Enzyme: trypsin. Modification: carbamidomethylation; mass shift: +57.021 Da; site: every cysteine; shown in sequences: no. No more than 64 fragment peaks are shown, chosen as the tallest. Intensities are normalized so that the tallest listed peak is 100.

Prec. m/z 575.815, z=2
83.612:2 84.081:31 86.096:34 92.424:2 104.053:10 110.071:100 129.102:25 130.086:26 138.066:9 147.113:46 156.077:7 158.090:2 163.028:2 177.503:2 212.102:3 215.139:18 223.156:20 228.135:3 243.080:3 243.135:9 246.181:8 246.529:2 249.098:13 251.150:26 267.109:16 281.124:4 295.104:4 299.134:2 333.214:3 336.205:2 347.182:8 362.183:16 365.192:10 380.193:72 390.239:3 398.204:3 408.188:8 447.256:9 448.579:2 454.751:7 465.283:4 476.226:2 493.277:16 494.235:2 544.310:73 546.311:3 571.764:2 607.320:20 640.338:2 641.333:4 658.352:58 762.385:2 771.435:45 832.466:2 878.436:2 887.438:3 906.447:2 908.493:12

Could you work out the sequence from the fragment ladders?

The precursor ion at m/z 575.815 carries charge 2+, so its neutral mass is 1149.615 Da.

y series, read from the C-terminus, starting from water plus a proton (19.018):
y1 147.113: +128.095 = K
y2 246.181: +99.068 = V
y3 333.214: +87.033 = S
y4 390.239: +57.025 = G
y5 447.256: +57.017 = G
y6 544.310: +97.054 = P
y7 658.352: +114.042 = N
y8 771.435: +113.083 = L/I
y9 908.493: +137.058 = H
MH+ exceeds the last y ion by 242.13, corresponding to possibly E + L/I, or K + N (order not shown)

Stepping through the b ions from the N-terminus, beginning from a proton (1.007):
b2 243.135: +242.128 = possibly E + L/I, or K + N (order not shown)
b3 380.193: +137.058 = H
b4 493.277: +113.084 = L/I
b5 607.320: +114.043 = N

These steps get as far as <gap 242.128>HLNPGGSVK, leaving the gaps open. L stands for leucine or isoleucine, which have the same mass.

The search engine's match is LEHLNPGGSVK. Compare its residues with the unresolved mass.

242.128: LE, 242.127 by calculation
Total: 1149.614 Da calculated, 1149.615 Da from the precursor.

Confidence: 99%
Peak annotations:
84.081: K-NH3 immonium
86.096: L/I immonium
110.071: H immonium
129.102: y1-H2O+
130.086: y1-NH3+
147.113: y1+
212.102: int NP
215.139: a2+
223.156: int HL-CO
228.135: int LN
243.135: b2+
246.181: y2+
249.098: int EH-H2O
251.150: int HL
267.109: int EH
299.134: int PGGS
333.214: y3+
362.183: b3-H2O+
365.192: int HLN
380.193: b3+
390.239: y4+
398.204: int PGGSV
447.256: y5+
454.751: y9++
465.283: a4+
493.277: b4+
494.235: int EHLN
544.310: y6+
607.320: b5+
640.338: y7-H2O+
658.352: y7+
771.435: y8+
887.438: b9-H2O+
908.493: y9+